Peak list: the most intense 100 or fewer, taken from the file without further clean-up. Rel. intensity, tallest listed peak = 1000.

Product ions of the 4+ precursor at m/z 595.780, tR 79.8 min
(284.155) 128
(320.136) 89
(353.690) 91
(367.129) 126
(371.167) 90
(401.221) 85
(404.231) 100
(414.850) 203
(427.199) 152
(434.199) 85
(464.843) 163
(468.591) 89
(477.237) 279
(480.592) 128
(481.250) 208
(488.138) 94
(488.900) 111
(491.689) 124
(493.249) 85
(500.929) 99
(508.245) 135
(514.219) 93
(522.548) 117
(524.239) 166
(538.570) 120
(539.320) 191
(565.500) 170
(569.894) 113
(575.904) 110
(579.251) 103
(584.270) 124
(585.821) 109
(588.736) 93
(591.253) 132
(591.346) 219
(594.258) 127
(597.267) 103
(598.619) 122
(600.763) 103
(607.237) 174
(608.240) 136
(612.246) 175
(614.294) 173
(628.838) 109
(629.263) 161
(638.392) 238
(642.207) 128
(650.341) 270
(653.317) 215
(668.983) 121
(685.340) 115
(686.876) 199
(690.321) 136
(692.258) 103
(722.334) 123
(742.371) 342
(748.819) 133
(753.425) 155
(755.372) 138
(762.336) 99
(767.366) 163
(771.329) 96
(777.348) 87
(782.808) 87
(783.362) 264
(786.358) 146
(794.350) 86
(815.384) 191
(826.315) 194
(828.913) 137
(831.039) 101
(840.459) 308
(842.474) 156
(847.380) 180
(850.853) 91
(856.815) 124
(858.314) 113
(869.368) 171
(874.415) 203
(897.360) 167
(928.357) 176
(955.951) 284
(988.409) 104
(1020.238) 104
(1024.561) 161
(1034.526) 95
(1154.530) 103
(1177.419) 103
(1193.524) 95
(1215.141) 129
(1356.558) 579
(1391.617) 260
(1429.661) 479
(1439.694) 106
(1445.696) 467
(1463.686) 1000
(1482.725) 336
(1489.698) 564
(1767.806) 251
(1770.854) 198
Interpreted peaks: none
Sequences that fit: no peptide assigned

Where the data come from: Species sampled: Homo sapiens. Biopsies lysed in HEN buffer with NBF-Cl; persulfidated proteins enriched (dimedone-based switch) or total proteome after methanol/chloroform precipitation; trypsin digestion, HLB desalting; nanoLC C18 gradient, timsTOF Pro 2 PASEF DDA; PEAKS Online. Sample conditions: material: esophageal biopsy. Digestion: trypsin. The instrument in this experiment was timsTOF Pro 2.